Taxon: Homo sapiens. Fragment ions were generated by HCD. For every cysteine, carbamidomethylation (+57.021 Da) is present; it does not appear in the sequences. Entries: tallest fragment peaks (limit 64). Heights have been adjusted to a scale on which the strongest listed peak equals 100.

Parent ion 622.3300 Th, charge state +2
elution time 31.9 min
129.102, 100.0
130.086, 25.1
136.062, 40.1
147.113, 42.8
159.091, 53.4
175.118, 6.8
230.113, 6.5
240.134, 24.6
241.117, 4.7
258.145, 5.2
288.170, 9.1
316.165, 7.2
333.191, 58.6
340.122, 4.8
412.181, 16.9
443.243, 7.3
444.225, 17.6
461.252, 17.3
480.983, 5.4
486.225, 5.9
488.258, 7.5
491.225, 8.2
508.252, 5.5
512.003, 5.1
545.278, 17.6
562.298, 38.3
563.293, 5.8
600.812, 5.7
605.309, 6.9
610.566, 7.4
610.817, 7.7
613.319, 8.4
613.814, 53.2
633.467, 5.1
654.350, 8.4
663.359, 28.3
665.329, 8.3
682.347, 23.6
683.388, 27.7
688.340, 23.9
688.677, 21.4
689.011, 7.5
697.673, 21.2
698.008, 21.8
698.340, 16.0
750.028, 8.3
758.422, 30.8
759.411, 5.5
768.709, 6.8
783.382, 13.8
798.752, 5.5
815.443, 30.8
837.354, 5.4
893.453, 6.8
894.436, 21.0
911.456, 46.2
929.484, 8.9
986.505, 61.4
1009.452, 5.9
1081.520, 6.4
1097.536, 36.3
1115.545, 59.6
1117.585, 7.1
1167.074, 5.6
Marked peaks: 129.102 y1-18, 986.505 y9, 1115.545 y10, 333.191 y2, 159.091 imm(W), 613.814 p-17^2+, 911.456 b9, 147.113 y1, 562.298 y4, 1097.536 b10, 758.422 y6, 815.443 y7, 130.086 y1-17, 240.134 b2-18, 682.347 b7, 894.436 b9-17, 444.225 y3-17, 461.252 y3, 412.181 b4-17, 929.484 y8, 613.319 p-18^2+, 665.329 b7-17, 443.243 y3-18, 316.165 y2-17, 893.453 b9-18, 230.113 int(TQ), 486.225 b5, 258.145 b2, 241.117 b2-17
Peptide: KEGNGPVTQWK
Confidence in the match: 0.90
Formula: C55H86N16O17
Intensity explained: 68%
Cleavages seen: 9 of 10
Protein: Spindlin-1 (SPIN1, Q9Y657)
Organism: Homo sapiens
Order not fixed by the main ion series: P6-V7